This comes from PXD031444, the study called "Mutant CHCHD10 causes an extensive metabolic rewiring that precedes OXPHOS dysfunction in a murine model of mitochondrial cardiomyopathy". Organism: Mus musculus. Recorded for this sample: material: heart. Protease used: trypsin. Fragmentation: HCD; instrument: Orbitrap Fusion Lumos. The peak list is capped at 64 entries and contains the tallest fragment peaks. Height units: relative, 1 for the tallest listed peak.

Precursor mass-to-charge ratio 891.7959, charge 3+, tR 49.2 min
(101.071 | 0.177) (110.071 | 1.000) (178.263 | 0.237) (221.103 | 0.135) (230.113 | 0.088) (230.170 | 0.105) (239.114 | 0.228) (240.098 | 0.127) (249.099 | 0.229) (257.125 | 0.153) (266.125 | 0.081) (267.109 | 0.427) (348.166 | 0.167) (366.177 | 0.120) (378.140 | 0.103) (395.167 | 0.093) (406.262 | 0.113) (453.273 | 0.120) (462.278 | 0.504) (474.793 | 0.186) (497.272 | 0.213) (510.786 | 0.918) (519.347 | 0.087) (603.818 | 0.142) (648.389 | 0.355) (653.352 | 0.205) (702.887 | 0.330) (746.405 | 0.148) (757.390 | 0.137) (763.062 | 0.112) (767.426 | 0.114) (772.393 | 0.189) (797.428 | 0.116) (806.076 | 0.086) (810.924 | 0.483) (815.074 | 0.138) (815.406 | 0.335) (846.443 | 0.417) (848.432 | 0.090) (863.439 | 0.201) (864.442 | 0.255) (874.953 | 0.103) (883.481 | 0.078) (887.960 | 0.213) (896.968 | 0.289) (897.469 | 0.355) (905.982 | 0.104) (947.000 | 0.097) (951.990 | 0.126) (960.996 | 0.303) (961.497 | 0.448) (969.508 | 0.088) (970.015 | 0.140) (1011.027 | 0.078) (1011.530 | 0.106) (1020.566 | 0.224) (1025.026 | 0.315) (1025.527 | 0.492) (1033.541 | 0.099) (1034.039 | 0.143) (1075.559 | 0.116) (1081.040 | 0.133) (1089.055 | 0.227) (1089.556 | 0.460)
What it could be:
* (tmtpro)-TIETRDGEVVSEATQQQHEVL (99%)
Molecular formula: C106[13C]7H186N30[15N]2O42
Calculated mass: 2672.3578 Da
Intensity explained: 70%
Protein match: Desmin (Des, P31001)
Location: 449-469
Species: Mus musculus
Annotation:
| m/z | ion |
|---|---|
| 110.071 | imm(H) |
| 510.786 | b(6)++ |
| 1025.527 | b(16)++ M+1 |
| 810.924 | b(12)++ |
| 1089.556 | b(17)++ M+1 |
| 961.497 | b(15)++ M+1 |
| 267.109 | internal-HE |
| 846.443 | b(13)++ |
| 648.389 | b(3)+ |
| 897.469 | b(14)++ M+1 |
| 702.887 | b(10)++ |
| 1025.026 | b(16)++ |
| 960.996 | b(15)++ |
| 896.968 | b(14)++ |
| 249.099 | internal-HE-H2O |
| 239.114 | internal-HE-CO |
| 1089.055 | b(17)++ |
| 1020.566 | b(6)+ |
| 497.272 | y(4)+ |
| 887.960 | b(14)-H2O++ |
| 653.352 | b(9)++ |
| 863.439 | y(7)-H2O+ |
| 101.071 | imm(Q) |
| 348.166 | internal-HEV-H2O |
| 257.125 | internal-QQ |
| 746.405 | b(11)++ |
| 603.818 | b(8)++ |
| 951.990 | b(15)-H2O++ |
| 366.177 | internal-HEV |
| 453.273 | b(5)++ |
| 406.262 | b(1)+ |
| 395.167 | internal-QHE |
| 230.113 | internal-TQ |
| 519.347 | b(2)+ |
| 266.125 | internal-QH |